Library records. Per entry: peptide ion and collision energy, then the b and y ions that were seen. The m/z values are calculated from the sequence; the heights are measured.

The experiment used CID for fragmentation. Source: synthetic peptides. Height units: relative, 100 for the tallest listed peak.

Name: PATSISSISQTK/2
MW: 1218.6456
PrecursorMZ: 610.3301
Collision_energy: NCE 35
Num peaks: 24
248.160 7 y2
270.145 13 b3
357.177 7 b4
375.703 2 y7^2+
376.219 7 y3
432.245 2 y8^2+
463.251 33 y4
470.261 24 b5
475.761 2 y9^2+
526.285 4 y10^2+
557.293 11 b6
561.804 7 y11^2+
576.335 13 y5
644.325 2 b7
663.367 27 y6
750.399 100 y7
757.409 7 b8
844.441 7 b9
863.483 22 y8
950.515 24 y9
972.500 4 b10
1051.563 49 y10
1073.547 4 b11
1122.600 7 y11

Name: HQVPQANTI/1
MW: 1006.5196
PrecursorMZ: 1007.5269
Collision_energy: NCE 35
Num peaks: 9
347.193 4 y3
365.193 6 b3
590.305 5 b5
643.341 100 y6
661.342 10 b6
742.409 31 y7
775.385 9 b7
870.468 4 y8
876.432 12 b8

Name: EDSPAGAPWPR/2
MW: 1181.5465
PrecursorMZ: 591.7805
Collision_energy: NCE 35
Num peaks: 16
245.077 1 b2
272.172 18 y2
332.109 4 b3
426.230 25 y8^2+
458.251 4 y3
469.746 19 y9^2+
500.199 5 b5
555.304 100 y4
557.220 4 b6
626.341 16 y5
628.257 15 b7
683.362 37 y6
754.399 5 y7
851.452 23 y8
911.389 7 b9
938.484 4 y9

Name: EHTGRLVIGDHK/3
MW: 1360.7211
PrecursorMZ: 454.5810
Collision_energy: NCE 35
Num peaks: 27
147.113 5 y1
213.093 1 b4^2+
228.614 2 y4^2+
267.109 17 b2
284.172 80 y2
285.156 15 y5^2+
291.143 1 b5^2+
334.690 3 y6^2+
347.685 2 b6^2+
368.156 4 b3
391.232 2 y7^2+
397.219 21 b7^2+
399.199 2 y3
425.178 1 b4
456.220 2 y4
469.283 1 y8^2+
497.793 20 y9^2+
539.786 100 b10^2+
548.317 77 y10^2+
569.304 44 y5
581.279 3 b5
608.315 40 b11^2+
616.847 10 y11^2+
668.373 4 y6
694.363 1 b6
781.457 1 y7
793.432 2 b7

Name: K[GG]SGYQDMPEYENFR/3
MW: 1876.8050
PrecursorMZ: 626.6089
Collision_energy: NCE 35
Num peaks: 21
322.187 2 y2
364.672 2 y5^2+
397.177 4 b6^2+
436.230 5 y3
462.698 29 b7^2+
477.719 100 y7^2+
511.224 5 b8^2+
543.240 6 y8^2+
550.262 1 b4
565.273 7 y4
575.745 10 b9^2+
600.753 2 y9^2+
657.277 5 b10^2+
678.321 2 b5
721.798 5 b11^2+
728.336 10 y5
778.820 2 b12^2+
793.348 11 b6
857.379 4 y6
924.388 43 b7
954.432 39 y7

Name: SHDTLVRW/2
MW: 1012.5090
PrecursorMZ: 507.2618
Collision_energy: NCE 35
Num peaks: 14
205.097 3 y1
225.098 59 b2
340.125 17 b3
361.198 14 y2
405.217 30 b7^2+
441.173 6 b4
460.267 16 y3
463.746 32 y7^2+
554.257 7 b5
573.351 12 y4
653.325 7 b6
674.398 39 y5
789.425 100 y6
809.426 5 b7

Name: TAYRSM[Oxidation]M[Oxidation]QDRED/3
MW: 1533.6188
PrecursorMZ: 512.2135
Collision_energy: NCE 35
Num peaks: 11
173.092 4 b2
405.158 2 y6^2+
478.676 2 y7^2+
492.257 1 b4
501.213 1 b8^2+
534.215 2 y4
600.243 3 y9^2+
662.274 1 y5
681.774 100 y10^2+
701.298 2 b11^2+
717.293 7 y11^2+

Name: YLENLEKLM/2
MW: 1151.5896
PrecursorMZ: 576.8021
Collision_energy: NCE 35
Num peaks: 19
260.644 2 y4^2+
263.142 27 y2
277.155 41 b2
317.186 1 y5^2+
374.207 3 y6^2+
391.237 42 y3
406.197 18 b3
438.728 6 y7^2+
445.735 12 b7^2+
495.270 5 y8^2+
502.277 28 b8^2+
520.240 77 b4
633.324 49 b5
747.407 43 y6
762.367 47 b6
876.450 100 y7
890.462 59 b7
989.534 6 y8
1003.546 90 b8

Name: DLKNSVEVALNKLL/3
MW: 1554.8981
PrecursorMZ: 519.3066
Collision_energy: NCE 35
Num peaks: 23
245.186 2 y2
329.182 2 b6^2+
336.226 2 y6^2+
373.281 1 y3
385.760 5 y7^2+
393.703 3 b7^2+
443.237 9 b8^2+
450.282 3 y8^2+
478.756 26 b9^2+
487.324 9 y4
535.298 4 b10^2+
558.288 1 b5
600.408 18 y5
656.367 33 b12^2+
657.357 29 b6
664.401 1 y12^2+
671.445 8 y6
712.909 100 b13^2+
770.513 2 y7
786.399 6 b7
885.468 3 b8
899.556 2 y8
956.505 2 b9

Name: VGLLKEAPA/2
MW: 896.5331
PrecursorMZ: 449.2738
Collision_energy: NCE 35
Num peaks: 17
157.097 6 b2
187.108 62 y2
258.145 5 y3
270.181 22 b3
356.224 4 b7^2+
371.229 42 y7^2+
383.265 19 b4
387.187 3 y4
399.740 4 y8^2+
404.750 31 b8^2+
511.360 4 b5
515.282 45 y5
628.366 51 y6
640.403 5 b6
711.440 100 b7
741.451 20 y7
798.472 21 y8

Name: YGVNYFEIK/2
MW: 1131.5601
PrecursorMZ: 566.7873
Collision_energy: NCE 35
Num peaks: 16
221.092 30 b2
260.197 18 y2
320.160 13 b3
389.239 15 y3
434.203 11 b4
456.745 11 y7^2+
485.256 1 y8^2+
536.308 46 y4
597.267 7 b5
699.371 38 y5
744.335 5 b6
813.414 100 y6
873.378 10 b7
912.483 32 y7
969.504 35 y8
986.462 8 b8

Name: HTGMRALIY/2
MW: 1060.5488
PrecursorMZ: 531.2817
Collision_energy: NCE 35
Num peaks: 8
239.114 20 b2
384.203 20 b7^2+
427.176 13 b4
440.745 100 b8^2+
767.398 13 b7
823.449 53 y7
880.482 13 b8
924.497 27 y8